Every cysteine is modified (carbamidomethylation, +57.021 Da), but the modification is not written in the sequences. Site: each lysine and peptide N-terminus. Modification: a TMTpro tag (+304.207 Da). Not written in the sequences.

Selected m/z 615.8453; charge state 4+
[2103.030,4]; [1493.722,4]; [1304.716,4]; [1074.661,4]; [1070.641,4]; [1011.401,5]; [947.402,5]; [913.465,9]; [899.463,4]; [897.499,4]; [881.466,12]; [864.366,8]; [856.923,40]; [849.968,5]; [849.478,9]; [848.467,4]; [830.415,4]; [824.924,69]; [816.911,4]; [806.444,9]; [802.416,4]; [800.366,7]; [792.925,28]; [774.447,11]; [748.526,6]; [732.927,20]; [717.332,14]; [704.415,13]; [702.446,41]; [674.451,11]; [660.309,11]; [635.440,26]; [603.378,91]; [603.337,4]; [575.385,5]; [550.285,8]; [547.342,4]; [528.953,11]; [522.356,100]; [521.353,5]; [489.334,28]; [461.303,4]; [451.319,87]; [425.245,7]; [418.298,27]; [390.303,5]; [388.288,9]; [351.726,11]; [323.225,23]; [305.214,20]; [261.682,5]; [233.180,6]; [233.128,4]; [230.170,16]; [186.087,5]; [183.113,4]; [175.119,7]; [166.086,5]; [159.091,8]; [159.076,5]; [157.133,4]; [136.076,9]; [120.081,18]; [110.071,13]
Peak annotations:
451.319 y1 +K
522.356 y2 +A
261.682 y2²⁺
635.440 y3 +L
748.526 y4 +L
704.415 y9²⁺
732.927 y10²⁺ +G
806.444 y11²⁺ +M[Oxidation]
418.298 b1 +L
489.334 b2 +A
603.378 b3 +N
702.446 b4 +V
849.478 b5 +M[Oxidation]
856.923 b12²⁺
913.465 b13²⁺ +L
774.447 y11-CH4SO²⁺
390.303 a1
575.385 a3
674.451 a4
186.087 int. AN
660.309 int. PYRQD
136.076 imm Y
305.214 cleaved tag
Peptide: LANVM[Oxidation]M[Oxidation]GPYRQDLLAK, 99%
Modified residues: oxidation on M5 and oxidation on M6
Precursor mass error: -0.2 ppm
Share of listed intensity explained: 61%
Bonds covered: 11 of 15
From protein: Vinculin (VCL, P18206)
Measured neutral mass: 2459.352 Da

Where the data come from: The sample material stems from Homo sapiens. Digested with trypsin. Acquired on Orbitrap Exploris 480 with HCD.